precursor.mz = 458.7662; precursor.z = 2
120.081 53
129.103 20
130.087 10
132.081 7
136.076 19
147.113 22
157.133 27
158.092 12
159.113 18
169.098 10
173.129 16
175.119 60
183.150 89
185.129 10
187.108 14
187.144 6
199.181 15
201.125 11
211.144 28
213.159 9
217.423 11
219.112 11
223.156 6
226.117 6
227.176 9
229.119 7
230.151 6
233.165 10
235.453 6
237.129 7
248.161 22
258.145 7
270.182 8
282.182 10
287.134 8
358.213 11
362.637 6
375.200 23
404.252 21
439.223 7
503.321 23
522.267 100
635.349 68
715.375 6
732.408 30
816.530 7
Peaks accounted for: y1 (175.12), y3 (375.20), y4 (522.27), y5 (635.35), y6 (732.41), b2 (185.13), b3 (282.18), y1-NH3 (158.09), y2-NH3 (287.13), y6-NH3 (715.38), a2 (157.13), AP internal (169.10), PL-CO internal (183.15), PL internal (211.14), FA internal (219.11), PLF internal (358.21), imm(F) (120.08)
Ranked matches:
* LAPLFAER (confident)
Calculated monoisotopic mass: 915.5178 Da | Mass error: +0.0 ppm | Share of listed intensity explained: 62% | Bonds covered: 5 of 7 | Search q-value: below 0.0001 | Protein match: Glycine--tRNA ligase beta subunit (glyS, B4EZ95) | Taxon: Proteus mirabilis

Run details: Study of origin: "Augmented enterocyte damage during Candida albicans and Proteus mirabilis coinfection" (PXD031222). Organisms in this study: Candida albicans and Proteus mirabilis HI4320. The sample: strain: HI4320; medium: KBM cell culture medium; treatment: none (unconditioned medium); time: 5 h. Digestion enzyme: trypsin. Run on Q Exactive HF.